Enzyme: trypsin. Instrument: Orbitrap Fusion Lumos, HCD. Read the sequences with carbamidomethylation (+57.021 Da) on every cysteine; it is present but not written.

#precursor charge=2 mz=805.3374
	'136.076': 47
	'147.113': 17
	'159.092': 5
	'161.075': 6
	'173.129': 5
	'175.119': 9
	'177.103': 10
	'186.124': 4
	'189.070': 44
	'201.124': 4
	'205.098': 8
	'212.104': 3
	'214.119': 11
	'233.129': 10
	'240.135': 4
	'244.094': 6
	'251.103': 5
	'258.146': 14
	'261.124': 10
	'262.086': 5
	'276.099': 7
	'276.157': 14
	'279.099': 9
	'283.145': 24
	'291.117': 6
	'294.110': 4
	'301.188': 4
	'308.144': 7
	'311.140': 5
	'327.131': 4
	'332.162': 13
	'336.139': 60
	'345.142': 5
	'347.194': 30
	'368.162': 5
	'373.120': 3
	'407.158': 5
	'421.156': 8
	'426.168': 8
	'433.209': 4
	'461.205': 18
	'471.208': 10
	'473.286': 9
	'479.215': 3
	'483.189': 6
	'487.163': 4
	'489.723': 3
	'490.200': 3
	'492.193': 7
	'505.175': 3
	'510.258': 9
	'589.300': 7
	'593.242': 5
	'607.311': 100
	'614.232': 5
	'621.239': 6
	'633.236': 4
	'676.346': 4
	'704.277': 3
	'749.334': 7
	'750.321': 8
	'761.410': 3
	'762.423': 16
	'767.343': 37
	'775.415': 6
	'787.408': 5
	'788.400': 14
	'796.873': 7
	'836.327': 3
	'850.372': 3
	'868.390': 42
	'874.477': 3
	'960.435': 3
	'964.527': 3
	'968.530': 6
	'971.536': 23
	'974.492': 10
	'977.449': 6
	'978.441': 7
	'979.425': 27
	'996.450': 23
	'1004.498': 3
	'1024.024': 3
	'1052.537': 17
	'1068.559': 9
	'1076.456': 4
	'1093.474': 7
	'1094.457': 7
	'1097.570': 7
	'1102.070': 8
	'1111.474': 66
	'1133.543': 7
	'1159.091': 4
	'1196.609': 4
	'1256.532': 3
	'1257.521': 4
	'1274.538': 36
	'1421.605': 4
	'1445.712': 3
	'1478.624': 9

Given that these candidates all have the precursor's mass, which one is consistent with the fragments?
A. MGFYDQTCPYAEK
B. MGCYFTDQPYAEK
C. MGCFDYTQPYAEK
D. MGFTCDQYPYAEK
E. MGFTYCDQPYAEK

Which one? A, MGFYDQTCPYAEK.

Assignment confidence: 0.99
Interpreted peaks:
| m/z | ion |
|---|---|
| 136.08 | immonium Y |
| 147.11 | y1 |
| 161.08 | a2 |
| 177.10 | GF-CO internal |
| 189.07 | b2 |
| 205.10 | GF internal |
| 233.13 | PY-CO internal |
| 244.09 | DQ internal |
| 251.10 | YD-CO internal |
| 258.15 | y2-H2O |
| 261.12 | PY internal |
| 262.09 | TC internal |
| 276.16 | y2 |
| 279.10 | YD internal |
| 283.15 | FY-CO internal |
| 308.14 | a3 |
| 311.14 | FY internal |
| 327.13 | DQT-H2O internal |
| 332.16 | PYA internal |
| 336.14 | b3 |
| 345.14 | DQT internal |
| 347.19 | y3 |
| 368.16 | GFY internal |
| 407.16 | YDQ internal |
| 421.16 | CPY internal |
| 426.17 | FYD internal |
| 461.21 | PYAE internal |
| 483.19 | GFYD internal |
| 489.72 | y8-H2O 2+ |
| 492.19 | CPYA internal |
| 505.18 | DQTC internal |
| 510.26 | y4 |
| 589.30 | y5-H2O |
| 607.31 | y5 |
| 614.23 | b5 |
| 749.33 | y6-H2O |
| 750.32 | y6-NH3 |
| 767.34 | y6 |
| 850.37 | y7-H2O |
| 868.39 | y7 |
| 978.44 | y8-H2O |
| 979.43 | y8-NH3 |
| 996.45 | y8 |
| 1093.47 | y9-H2O |
| 1094.46 | y9-NH3 |
| 1111.47 | y9 |
| 1256.53 | y10-H2O |
| 1257.52 | y10-NH3 |
| 1274.54 | y10 |
| 1421.61 | y11 |
| 1478.62 | y12 |
Probable co-eluting peptide: VNVGVGAYRDDNGKPVVLECVR, 3+, precursor 806.09. Ions: y1 175.12, b2 214.12, y5 676.35, y6 775.42, y8 971.54, b14 1445.71